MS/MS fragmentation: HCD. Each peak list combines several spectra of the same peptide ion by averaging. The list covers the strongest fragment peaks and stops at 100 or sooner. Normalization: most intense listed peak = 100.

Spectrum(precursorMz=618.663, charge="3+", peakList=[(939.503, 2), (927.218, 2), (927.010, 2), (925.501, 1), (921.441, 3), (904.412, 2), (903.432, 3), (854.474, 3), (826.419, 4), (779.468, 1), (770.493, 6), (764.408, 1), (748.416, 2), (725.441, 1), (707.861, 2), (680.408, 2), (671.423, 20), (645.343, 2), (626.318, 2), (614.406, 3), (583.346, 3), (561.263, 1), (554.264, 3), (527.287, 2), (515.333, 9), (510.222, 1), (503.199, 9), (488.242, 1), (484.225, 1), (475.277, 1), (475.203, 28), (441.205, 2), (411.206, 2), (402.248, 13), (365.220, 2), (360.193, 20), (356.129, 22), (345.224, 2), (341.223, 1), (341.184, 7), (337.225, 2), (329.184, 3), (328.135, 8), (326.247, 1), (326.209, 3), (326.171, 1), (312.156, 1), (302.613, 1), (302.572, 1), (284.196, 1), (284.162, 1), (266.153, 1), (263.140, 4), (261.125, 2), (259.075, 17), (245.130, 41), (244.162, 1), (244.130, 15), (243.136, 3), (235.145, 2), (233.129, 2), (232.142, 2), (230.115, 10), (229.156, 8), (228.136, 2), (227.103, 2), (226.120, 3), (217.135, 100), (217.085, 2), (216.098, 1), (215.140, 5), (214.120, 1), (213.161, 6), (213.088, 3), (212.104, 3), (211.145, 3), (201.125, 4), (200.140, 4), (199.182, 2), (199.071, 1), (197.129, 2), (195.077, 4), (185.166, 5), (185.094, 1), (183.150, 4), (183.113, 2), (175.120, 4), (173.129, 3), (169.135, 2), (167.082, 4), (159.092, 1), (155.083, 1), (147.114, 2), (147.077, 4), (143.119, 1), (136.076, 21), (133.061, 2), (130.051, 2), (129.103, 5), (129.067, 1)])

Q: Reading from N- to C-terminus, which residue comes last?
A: R, that is, arginine.

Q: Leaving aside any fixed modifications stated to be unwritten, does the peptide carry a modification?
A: No reportable modification.

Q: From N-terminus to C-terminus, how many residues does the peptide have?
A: It has 17 residues.

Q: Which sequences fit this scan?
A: ISQLDYNSYVGVIGIGR
Certainty: almost certain

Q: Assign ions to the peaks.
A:
m/z 136.076: immonium Y
m/z 173.129: a2
m/z 175.120: y1
m/z 183.113: b2-18
m/z 201.125: b2
m/z 232.142: y2
m/z 312.156: b3-17
m/z 329.184: b3
m/z 345.224: y3
m/z 402.248: y4
m/z 515.333: y5
m/z 614.406: y6
m/z 671.423: y7
m/z 770.493: y8
m/z 903.432: b8-18
m/z 904.412: b8-17
m/z 921.441: b8